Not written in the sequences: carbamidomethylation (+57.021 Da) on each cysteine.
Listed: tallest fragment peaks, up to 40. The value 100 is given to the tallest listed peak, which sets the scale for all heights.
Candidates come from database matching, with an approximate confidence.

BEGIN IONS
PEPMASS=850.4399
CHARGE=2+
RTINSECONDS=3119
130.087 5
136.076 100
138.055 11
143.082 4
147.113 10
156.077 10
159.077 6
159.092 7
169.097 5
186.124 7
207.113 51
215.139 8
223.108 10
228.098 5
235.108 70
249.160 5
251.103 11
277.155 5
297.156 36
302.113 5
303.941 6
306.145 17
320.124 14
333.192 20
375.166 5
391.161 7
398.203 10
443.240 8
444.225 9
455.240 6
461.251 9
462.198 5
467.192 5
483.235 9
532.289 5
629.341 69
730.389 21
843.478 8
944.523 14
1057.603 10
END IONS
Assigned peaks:
  147.113 y1
  333.192 y2
  461.251 y3
  532.289 y4
  629.341 y5
  730.389 y6
  843.478 y7
  944.523 y8
  1057.603 y9
  235.108 b2
  306.145 b3
  130.087 y1-17
  443.240 y3-18
  444.225 y3-17
  375.166 b4-18
  462.198 b5-18
  207.113 a2
  143.082 internal-AA
  159.077 internal-AS
  169.097 internal-PA
  215.139 internal-LT
  223.108 internal-SY-28
  249.160 internal-YL-28
  251.103 internal-SY
  277.155 internal-YL
  297.156 internal-PAQ
  398.203 internal-TPAQ
  483.235 internal-PAQW
  136.076 imm. Y
  159.092 imm. W
Suggested sequence: YAASSYLTLTPAQWK
Assignment confidence: confident
Modifications: none | Chemical formula: C80H118N18O23 | Precursor error: +2.1 ppm | Matched intensity: 88% | Backbone bonds with an ion: 11 of 14 | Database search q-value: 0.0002 | Organism: Equus caballus | Precursor neutral mass: 1698.865 Da | Residues the ladder does not order: Y1-A2, S4-Y6

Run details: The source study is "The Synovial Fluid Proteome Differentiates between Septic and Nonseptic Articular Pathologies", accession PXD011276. Species sampled: Equus caballus. Synovial fluid treated with hyaluronidase, low-abundance proteins enriched with ProteoMiner beads, on-bead trypsin digestion with RapiGest; nano-LC C18 2 h gradient, Q Exactive HF positive DDA top12 HCD; Progenesis QI label-free quantification. Recorded for this sample: material: synovial fluid; health: osteochondrosis; extract: ProteoMiner low-abundance protein enrichment, on-bead tryptic digest. Proteolysis: trypsin.